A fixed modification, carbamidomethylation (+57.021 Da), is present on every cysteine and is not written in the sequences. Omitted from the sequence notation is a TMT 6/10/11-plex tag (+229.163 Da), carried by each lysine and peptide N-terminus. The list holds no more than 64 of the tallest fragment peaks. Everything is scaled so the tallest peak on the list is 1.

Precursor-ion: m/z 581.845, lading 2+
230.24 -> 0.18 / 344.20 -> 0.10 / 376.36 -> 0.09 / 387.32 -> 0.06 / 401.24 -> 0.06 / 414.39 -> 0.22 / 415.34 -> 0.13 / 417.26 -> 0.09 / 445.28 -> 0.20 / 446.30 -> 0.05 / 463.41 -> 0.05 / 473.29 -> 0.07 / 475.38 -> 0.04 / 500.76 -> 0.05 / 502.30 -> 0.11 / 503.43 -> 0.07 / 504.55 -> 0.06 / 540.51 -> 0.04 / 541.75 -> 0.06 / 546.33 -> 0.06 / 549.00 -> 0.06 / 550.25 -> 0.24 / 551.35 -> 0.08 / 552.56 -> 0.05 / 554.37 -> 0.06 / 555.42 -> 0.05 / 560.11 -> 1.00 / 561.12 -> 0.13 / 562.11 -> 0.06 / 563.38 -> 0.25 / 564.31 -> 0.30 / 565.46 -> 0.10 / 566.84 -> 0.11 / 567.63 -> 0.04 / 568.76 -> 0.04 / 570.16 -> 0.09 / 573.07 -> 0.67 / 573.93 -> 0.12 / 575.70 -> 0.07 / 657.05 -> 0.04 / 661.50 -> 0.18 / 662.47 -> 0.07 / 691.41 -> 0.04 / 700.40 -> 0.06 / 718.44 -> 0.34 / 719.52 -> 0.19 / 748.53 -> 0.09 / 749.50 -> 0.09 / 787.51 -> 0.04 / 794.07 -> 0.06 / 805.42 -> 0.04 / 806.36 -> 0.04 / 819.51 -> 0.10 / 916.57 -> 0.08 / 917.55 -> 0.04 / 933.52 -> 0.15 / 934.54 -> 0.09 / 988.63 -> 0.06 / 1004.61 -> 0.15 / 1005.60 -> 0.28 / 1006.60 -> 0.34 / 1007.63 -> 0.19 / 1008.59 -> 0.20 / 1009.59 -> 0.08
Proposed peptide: NTPASSK - 0.70; else GQSPTSK - 0.05
Measured neutral mass: 1161.675 Da
Identified fragments under the best match: 573.07: parent-H2O 2+, 718.44: y5, 550.25: y3, 445.28: b2, 719.52: y5 isotope, 344.20: b1, 819.51: y6, 376.36: y1, 417.26: a2, 551.35: y3 isotope, 463.41: y2, 787.51: b6

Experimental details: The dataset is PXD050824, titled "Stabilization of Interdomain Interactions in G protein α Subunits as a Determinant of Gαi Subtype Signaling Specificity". This sample is of Homo sapiens origin. enzyme=trypsin. The fragmentation method was CID, and the measurements were made on Orbitrap Fusion. The fragment scans are low resolution (about ±0.5 m/z).